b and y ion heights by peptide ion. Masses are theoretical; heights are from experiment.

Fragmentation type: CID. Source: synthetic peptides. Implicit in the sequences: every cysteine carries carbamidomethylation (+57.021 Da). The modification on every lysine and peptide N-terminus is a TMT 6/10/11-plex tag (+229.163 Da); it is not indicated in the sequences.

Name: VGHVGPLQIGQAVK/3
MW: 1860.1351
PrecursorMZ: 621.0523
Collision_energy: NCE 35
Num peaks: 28
329.239 20 b1
340.208 20 b5^2
376.276 330 y1
388.734 20 b6^2
422.776 10 y6^2
445.276 120 b7^2
475.344 480 y2
486.806 10 y7^2
509.306 809 b8^2
523.319 200 b3
543.348 20 y8^2
546.381 320 y3
565.848 999 b9^2
591.874 60 y9^2
594.359 480 b10^2
658.388 559 b11^2
669.919 80 y11^2
674.440 200 y4
679.409 110 b5
693.906 609 b12^2
731.461 729 y5
743.441 320 b13^2
844.545 220 y6
889.546 50 b7
972.604 50 y7
1017.604 50 b8
1130.688 10 b9
1187.710 20 b10

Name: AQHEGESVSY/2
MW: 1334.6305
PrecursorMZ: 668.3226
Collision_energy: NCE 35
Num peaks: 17
269.113 88 y2
376.698 70 b5^2
429.266 35 b2
441.219 719 b6^2
455.214 18 y4
484.735 614 b7^2
534.270 315 b8^2
566.325 228 b3
577.786 999 b9^2
641.278 53 y6
695.367 140 b4
752.389 53 b5
770.320 35 y7
881.431 210 b6
907.379 18 y8
968.464 35 b7
1067.532 70 b8

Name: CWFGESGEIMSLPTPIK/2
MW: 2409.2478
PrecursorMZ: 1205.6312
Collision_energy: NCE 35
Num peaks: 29
376.276 210 y1
390.201 60 b1
489.360 20 y2
576.280 120 b2
586.413 649 y3
687.460 50 y4
723.349 150 b3
780.370 70 b4
784.513 999 y5
897.597 170 y6
909.413 280 b5
984.629 230 y7
996.445 130 b6
1053.466 70 b7
1115.670 260 y8
1182.509 370 b8
1228.754 100 y9
1295.593 340 b9
1357.796 30 y10
1414.818 80 y11
1426.633 310 b10
1501.850 160 y12
1513.665 290 b11
1626.749 380 b12
1630.892 20 y13
1687.914 100 y14
1723.802 10 b13
1824.850 120 b14
1834.982 50 y15

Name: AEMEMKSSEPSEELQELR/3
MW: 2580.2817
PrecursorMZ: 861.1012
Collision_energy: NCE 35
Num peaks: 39
273.156 26 y4^2
288.203 169 y2
301.207 52 b1
417.246 26 y3
430.250 182 b2
545.304 39 y4
550.783 13 y9^2
561.290 91 b3
589.819 285 b6^2
633.335 208 b7^2
658.388 298 y5
676.851 311 b8^2
690.333 285 b4
741.373 908 b9^2
787.431 208 y6
789.899 130 b10^2
821.373 104 b5
833.415 117 b11^2
880.965 104 y13^2
897.936 363 b12^2
916.473 52 y7
946.485 441 y14^2
962.458 753 b13^2
1003.505 65 y8
1011.007 117 y15^2
1019.000 311 b14^2
1076.527 324 y16^2
1083.029 208 b15^2
1100.558 999 y9
1141.048 195 y17^2
1147.550 804 b16^2
1178.631 52 b6
1204.092 246 b17^2
1229.601 91 y10
1265.663 13 b7
1316.633 104 y11
1352.695 13 b8
1403.665 130 y12
1481.738 91 b9

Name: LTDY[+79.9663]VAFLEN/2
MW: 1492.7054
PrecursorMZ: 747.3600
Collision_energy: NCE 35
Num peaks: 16
262.103 80 y2
343.254 20 b1
375.187 230 y3
444.302 50 b2
522.256 130 y4
559.329 80 b3
593.293 230 y5
692.361 190 y6
802.359 30 b4
901.427 220 b5
972.464 589 b6
1050.418 10 y8
1119.532 999 b7
1151.466 50 y9
1232.617 490 b8
1361.659 30 b9

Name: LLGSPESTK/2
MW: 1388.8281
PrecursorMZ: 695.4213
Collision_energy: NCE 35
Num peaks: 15
343.254 480 b1
376.276 190 y1
395.729 20 y5^2
456.338 440 b2
477.323 100 y2
513.360 280 b3
564.355 410 y3
600.392 729 b4
790.451 999 y5
826.487 260 b6
877.483 220 y6
913.519 80 b7
934.504 859 y7
1014.567 100 b8
1047.588 739 y8

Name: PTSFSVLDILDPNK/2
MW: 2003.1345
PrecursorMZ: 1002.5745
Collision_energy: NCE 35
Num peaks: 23
376.276 80 y1
428.271 20 b2
490.319 20 y2
515.303 30 b3
587.371 999 y3
662.371 50 b4
702.398 70 y4
749.403 80 b5
815.482 50 y5
848.472 110 b6
928.567 150 y6
961.556 110 b7
1043.593 60 y7
1076.583 390 b8
1156.677 80 y8
1189.667 150 b9
1255.746 20 y9
1302.751 120 b10
1342.778 50 y10
1417.778 999 b11
1489.846 20 y11
1576.878 20 y12
1628.873 10 b13

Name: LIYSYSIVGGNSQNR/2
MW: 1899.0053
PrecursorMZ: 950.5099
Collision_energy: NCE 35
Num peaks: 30
289.162 10 y2
343.254 549 b1
417.220 10 y3
456.338 559 b2
472.749 40 y9^2
504.252 60 y4
618.295 50 y5
619.402 470 b3
641.313 10 y12^2
675.317 200 y6
706.434 400 b4
732.338 799 y7
779.386 20 y14^2
831.407 669 y8
869.497 230 b5
944.491 50 y9
956.529 260 b6
1031.523 609 y10
1069.613 290 b7
1168.682 609 b8
1194.586 460 y11
1225.703 130 b9
1281.618 689 y12
1282.724 420 b10
1396.767 80 b11
1444.682 999 y13
1483.799 40 b12
1557.766 669 y14
1611.858 20 b13
1725.901 100 b14